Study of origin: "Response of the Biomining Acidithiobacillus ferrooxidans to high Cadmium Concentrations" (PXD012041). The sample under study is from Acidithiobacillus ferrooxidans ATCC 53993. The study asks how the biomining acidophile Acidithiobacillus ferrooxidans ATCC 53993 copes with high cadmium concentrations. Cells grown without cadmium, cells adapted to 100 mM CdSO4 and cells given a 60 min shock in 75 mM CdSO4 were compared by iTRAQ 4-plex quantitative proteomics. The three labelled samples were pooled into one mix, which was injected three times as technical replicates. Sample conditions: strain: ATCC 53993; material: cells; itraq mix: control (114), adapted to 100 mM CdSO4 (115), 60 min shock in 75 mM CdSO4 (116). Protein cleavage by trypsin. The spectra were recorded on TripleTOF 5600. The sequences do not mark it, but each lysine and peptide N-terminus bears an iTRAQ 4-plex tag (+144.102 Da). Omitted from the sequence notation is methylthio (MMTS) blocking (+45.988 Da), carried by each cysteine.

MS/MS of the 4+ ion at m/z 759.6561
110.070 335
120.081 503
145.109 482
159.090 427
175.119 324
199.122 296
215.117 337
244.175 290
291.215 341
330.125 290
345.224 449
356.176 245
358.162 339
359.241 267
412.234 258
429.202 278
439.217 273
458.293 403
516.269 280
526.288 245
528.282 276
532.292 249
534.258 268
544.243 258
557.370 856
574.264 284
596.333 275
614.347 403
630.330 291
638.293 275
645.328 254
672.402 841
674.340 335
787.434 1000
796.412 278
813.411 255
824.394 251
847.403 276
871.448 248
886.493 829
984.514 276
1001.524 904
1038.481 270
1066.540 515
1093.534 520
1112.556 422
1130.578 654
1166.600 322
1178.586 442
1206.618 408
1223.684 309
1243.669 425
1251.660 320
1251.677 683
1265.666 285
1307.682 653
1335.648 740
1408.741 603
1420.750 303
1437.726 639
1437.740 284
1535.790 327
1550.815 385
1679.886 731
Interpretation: VTPTAPPRDTAWLELLEDVDDVVLAR (0.99)
Mods: only the fixed ones
Bond coverage: 15 of 25
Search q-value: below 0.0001
Protein match: M61 family peptidase (DN052_15120, A0A2W1JZU6)
Taxon: Acidithiobacillus ferrooxidans
Measured neutral mass: 3034.595 Da
Order not fixed by the main ion series: P3-A11, L24-A25
Annotation:
- 175.12: y1
- 359.24: y3
- 557.37: y5
- 672.40: y6
- 787.43: y7
- 886.49: y8
- 1001.52: y9
- 1130.58: y10
- 1243.67: y11
- 244.18: b1
- 345.22: b2
- 1251.68: b11
- 1437.74: b12
- 1550.82: b13
- 1679.89: b14
- 984.51: y9-NH3
- 1112.56: y10-H2O
- 1420.75: b12-NH3
- 1066.54: b18-H2O^2
- 1223.68: a11
- 358.16: int. LED
- 159.09: imm W
- 145.11: tag ion